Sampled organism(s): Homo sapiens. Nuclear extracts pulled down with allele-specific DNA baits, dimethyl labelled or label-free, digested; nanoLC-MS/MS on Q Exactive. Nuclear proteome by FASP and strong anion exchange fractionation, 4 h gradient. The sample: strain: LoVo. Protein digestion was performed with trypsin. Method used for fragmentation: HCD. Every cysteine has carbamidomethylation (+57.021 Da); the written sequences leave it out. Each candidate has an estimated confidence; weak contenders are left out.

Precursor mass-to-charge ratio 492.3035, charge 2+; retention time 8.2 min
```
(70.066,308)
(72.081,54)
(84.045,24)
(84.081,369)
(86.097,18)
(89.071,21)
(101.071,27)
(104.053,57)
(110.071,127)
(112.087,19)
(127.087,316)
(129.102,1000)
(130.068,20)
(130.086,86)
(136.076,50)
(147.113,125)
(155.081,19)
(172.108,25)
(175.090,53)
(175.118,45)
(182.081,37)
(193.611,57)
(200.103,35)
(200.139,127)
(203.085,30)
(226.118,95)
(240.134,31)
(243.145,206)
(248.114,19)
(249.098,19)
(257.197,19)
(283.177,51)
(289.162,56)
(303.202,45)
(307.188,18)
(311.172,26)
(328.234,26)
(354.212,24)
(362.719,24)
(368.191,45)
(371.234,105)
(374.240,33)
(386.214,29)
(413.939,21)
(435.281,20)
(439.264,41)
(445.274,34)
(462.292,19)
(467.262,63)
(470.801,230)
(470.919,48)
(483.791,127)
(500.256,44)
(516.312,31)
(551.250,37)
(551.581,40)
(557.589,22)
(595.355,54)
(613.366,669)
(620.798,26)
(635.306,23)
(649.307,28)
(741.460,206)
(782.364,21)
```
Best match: (+43.01)-AKKPAAAGVK (0.99)
Formula: C43H78N14O12 | Mass error: +0.1 ppm | Cleavages seen: 8 of 9 | Order not shown by the fragments: G8-V9
Peak labels: immonium P = 70.066; immonium V = 72.081; immonium K-NH3 = 84.081; y1-H2O = 129.102; y1-NH3 = 130.086; y1 = 147.113; AAG internal = 200.103; b2-NH3 = 226.118; PAA internal = 240.134; b2 = 243.145; y3 = 303.202; y7 2+ = 307.188; PAAA internal = 311.172; b3-NH3 = 354.212; y8-NH3 2+ = 362.719; PAAAG internal = 368.191; y4 = 374.240; y9 2+ = 435.281; y5 = 445.274; PAAAGV internal = 467.262; precursor-NH3 2+ = 483.791; y6 = 516.312; y7 = 613.366; y8 = 741.460